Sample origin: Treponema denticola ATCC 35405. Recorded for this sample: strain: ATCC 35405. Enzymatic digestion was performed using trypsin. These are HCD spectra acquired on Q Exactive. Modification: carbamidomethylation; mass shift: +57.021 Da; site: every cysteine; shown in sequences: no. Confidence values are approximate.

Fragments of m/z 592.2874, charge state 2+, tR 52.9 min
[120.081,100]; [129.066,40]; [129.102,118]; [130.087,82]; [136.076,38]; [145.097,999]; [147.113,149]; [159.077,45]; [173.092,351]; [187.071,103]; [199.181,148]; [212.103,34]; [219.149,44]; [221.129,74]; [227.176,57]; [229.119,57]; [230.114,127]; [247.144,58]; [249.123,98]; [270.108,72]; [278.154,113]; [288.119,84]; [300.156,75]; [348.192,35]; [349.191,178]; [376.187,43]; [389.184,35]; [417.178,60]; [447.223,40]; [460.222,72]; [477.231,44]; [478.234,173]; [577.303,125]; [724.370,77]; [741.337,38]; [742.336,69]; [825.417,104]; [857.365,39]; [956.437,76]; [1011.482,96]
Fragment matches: [(145.097, "a2"), (173.092, "b2"), (349.191, "y3"), (478.234, "y4"), (147.113, "y1"), (230.114, "b3"), (577.303, "y5"), (129.102, "y1-H2O"), (278.154, "y2"), (825.417, "y7"), (187.071, "int(GE)"), (120.081, "imm. F"), (249.123, "int(TF)"), (1011.482, "y9"), (288.119, "int(GET)"), (130.087, "y1-NH3"), (724.370, "y6"), (300.156, "int(VEA)"), (221.129, "int(TF-CO)"), (270.108, "int(GET-H2O)"), (460.222, "y4-H2O"), (247.144, "int(FV)"), (229.119, "int(VE)"), (159.077, "int(GE-CO)"), (219.149, "int(FV-CO)"), (477.231, "int(ETFV)"), (376.187, "int(FVE)"), (129.066, "int(AG)"), (447.223, "int(FVEA)"), (348.192, "int(TFV)"), (212.103, "b3-H2O")]
Leading candidate: TAGETFVEAMK
Estimated confidence: 99%
Chemical formula: C51H82N12O18S; Calculated mass: 1182.5591 Da; Protein's organism: Treponema denticola; Order not fixed by the main ion series: T1-A2